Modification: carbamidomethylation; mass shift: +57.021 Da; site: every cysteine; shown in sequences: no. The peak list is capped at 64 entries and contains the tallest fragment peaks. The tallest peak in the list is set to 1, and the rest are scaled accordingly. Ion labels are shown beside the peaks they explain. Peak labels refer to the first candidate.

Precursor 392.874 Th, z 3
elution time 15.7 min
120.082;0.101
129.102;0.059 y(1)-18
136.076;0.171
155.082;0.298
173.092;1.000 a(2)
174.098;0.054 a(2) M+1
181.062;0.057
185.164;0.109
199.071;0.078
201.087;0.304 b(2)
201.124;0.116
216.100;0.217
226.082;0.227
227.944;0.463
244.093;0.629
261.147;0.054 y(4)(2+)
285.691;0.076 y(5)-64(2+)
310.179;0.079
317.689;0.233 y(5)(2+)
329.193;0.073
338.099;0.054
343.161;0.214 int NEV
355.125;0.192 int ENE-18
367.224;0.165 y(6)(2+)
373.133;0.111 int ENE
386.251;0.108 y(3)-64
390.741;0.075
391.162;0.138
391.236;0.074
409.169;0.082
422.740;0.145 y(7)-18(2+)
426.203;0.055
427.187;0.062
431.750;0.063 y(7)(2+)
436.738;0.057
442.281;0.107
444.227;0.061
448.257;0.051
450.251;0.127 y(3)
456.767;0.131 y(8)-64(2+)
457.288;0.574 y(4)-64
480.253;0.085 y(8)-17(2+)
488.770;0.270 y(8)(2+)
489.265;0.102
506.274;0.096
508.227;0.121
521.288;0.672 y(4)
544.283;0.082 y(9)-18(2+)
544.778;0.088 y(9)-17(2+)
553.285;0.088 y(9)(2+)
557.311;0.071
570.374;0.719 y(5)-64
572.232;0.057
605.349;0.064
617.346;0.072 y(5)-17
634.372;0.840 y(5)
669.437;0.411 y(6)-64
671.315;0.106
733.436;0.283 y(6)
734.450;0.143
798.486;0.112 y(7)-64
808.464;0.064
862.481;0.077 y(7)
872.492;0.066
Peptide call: AENEVLAM(ox)RK
Estimated probability: 99%
Calculated monoisotopic mass: 1175.5969 Da
Explained intensity: 63%
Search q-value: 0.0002
Protein: B-cell receptor-associated protein (Bcap31, A0AAX6SFM9)
Species: Heterocephalus glaber
Neutral mass: 1175.600 Da
Order not fixed by the main ion series: M8-K10

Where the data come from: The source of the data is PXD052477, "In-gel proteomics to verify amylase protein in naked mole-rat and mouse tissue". The study's record names Mus musculus and Heterocephalus glaber. Protein cleavage by trypsin. Acquisition: HCD on Orbitrap Exploris 480.